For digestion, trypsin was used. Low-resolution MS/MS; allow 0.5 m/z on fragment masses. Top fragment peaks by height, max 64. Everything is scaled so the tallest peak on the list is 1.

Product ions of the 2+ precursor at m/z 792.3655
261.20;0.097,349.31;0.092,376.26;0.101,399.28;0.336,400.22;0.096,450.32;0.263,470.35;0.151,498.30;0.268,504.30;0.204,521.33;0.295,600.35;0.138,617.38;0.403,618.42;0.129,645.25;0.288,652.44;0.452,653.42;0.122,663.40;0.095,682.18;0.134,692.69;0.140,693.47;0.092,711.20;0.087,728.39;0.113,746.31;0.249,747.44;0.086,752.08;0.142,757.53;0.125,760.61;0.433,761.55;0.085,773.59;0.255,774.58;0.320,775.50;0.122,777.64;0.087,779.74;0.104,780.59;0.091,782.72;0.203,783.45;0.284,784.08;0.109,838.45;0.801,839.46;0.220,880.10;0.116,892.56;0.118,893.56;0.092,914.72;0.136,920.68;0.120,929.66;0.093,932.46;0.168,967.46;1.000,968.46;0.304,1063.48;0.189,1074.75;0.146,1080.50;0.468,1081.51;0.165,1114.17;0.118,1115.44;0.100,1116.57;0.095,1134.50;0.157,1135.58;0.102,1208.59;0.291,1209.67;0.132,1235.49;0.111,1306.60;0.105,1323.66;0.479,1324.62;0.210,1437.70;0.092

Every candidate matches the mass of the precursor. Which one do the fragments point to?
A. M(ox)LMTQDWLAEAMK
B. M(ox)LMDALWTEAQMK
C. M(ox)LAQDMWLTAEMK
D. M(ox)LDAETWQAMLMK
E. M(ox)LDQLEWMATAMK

E.

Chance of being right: 99%
Assignments: y3+ at 349.31; y4+ at 450.32; y5+ at 521.33; y6+ at 652.44; y7+ at 838.45; y8+ at 967.46; y9+ at 1080.50; y10+ at 1208.59; y11+ at 1323.66; b2+ at 261.20; b3+ at 376.26; b4+ at 504.30; b5+ at 617.38; b6+ at 746.31; b7+ at 932.46; b8+ at 1063.48; b9+ at 1134.50; b10+ at 1235.49; b11+ at 1306.60; b12+ at 1437.70; b5-NH3+ at 600.35; b6-H2O+ at 728.39; p-H2O++ at 783.45; b5+ isotope at 618.42; y6+ isotope at 653.42; b6+ isotope at 747.44; y7+ isotope at 839.46; y8+ isotope at 968.46; y9+ isotope at 1081.51; b9+ isotope at 1135.58; y10+ isotope at 1209.67; y11+ isotope at 1324.62